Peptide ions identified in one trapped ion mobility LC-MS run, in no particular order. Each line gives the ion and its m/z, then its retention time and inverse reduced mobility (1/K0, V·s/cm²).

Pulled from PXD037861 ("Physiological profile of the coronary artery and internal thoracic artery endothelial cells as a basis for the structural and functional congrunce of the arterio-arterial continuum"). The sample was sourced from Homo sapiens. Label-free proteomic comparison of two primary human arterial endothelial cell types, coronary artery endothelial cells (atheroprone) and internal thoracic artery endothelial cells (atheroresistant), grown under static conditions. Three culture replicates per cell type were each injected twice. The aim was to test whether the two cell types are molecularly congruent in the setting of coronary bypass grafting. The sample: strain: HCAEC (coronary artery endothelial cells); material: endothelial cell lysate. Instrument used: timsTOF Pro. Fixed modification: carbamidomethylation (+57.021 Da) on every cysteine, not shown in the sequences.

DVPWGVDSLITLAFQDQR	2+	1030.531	46.9	1.211
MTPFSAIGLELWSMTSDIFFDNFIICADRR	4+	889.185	47.7	1.070
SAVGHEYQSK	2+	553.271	6.3	0.899
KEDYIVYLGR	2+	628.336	21.0	0.947
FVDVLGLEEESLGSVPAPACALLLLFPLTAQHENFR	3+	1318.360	47.2	1.207
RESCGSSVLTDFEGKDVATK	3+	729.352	19.2	1.003
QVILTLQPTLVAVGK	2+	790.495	33.5	1.112
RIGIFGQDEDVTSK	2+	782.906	19.1	1.053
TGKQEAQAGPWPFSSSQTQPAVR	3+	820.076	22.7	0.960
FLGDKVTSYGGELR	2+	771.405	20.7	1.066
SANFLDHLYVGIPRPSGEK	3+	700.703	30.2	0.944
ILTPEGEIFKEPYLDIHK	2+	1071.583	29.8	1.234
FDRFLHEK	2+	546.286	10.3	0.896
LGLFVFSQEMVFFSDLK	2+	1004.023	47.0	1.232
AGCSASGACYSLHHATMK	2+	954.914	10.6	1.240
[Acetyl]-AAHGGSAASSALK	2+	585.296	9.1	0.917
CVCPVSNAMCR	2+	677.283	13.4	0.990
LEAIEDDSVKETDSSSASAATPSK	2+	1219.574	14.3	1.272
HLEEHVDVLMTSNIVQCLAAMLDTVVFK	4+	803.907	47.5	1.041
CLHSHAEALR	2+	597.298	6.8	0.944
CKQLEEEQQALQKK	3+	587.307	10.2	0.899
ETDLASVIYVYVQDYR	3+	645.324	45.2	0.957
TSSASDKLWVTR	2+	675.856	15.0	1.004
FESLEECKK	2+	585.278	9.4	0.931
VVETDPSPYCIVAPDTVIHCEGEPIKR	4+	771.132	26.8	0.991
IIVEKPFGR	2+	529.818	15.7	0.902
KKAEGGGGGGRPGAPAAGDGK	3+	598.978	5.6	0.859
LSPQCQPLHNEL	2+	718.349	18.5	1.000